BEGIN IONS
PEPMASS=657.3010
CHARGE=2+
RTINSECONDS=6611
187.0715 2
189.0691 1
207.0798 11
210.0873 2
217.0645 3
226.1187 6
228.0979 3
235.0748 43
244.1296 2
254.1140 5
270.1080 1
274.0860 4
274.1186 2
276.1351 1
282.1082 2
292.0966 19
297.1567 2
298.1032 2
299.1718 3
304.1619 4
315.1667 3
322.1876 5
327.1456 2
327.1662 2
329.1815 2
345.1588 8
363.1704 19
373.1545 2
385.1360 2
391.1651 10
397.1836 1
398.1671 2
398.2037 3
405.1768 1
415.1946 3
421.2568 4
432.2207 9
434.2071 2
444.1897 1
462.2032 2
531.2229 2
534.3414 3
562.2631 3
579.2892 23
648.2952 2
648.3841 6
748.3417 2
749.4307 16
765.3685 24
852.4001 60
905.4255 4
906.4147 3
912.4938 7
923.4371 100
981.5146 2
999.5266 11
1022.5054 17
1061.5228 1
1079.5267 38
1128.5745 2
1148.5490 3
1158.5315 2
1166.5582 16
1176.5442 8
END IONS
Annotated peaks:
- a2, 207.0798
- b2-H2O, 217.0645
- int. SGV-H2O, 226.1187
- b3-CH4SO, 228.0979
- b2, 235.0748
- int. SGV, 244.1296
- b3-H2O, 274.0860
- int. SW, 274.1186
- int. FQ, 276.1351
- b3, 292.0966
- y2, 304.1619
- int. SGVA, 315.1667
- int. ASW-H2O, 327.1456
- b4-CH4SO, 327.1662
- int. ASW, 345.1588
- a4, 363.1704
- b4-H2O, 373.1545
- b4, 391.1651
- b5-CH4SO, 398.2037
- int. FQE, 405.1768
- y3-NH3, 415.1946
- y3, 432.2207
- a5, 434.2071
- b5-H2O, 444.1897
- b5, 462.2032
- b6-H2O, 531.2229
- y4-NH3, 562.2631
- y4, 579.2892
- prec-H2O++, 648.2952
- y5-NH3, 748.3417
- y5, 765.3685
- y6, 852.4001
- y7-H2O, 905.4255
- y7-NH3, 906.4147
- y7, 923.4371
- y8, 1022.5054
- y9-H2O, 1061.5228
- y9, 1079.5267
- y10-H2O, 1148.5490
- y10, 1166.5582
Best match: M[Oxidation]SGVASWFQER (prob. 99%)
Modifications: oxidation on M1
Theoretical neutral mass: 1312.5870 Da
Share of listed intensity explained: 83%
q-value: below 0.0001
Source protein: Cytochrome bc complex cytochrome b subunit (petB, Q9F721)
Residues: 72-82
Precursor neutral mass: 1312.587 Da
Order not shown by the fragments: E10-R11
Likely interfering peptide: EGESYTNLVFR [z=2] - b2 187.0715, y2 322.1876, y3 421.2568, y4 534.3414, y5 648.3841, y6 749.4307, y7 912.4938, y8 999.5266, y9 1128.5745

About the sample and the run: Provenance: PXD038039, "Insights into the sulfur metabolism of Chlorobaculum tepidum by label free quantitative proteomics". Biological source: Chlorobaculum tepidum TLS. Conditions of this sample: material: whole cell lysate; time: 40 hours post incubation. Cleaved with trypsin. Method used for fragmentation: HCD.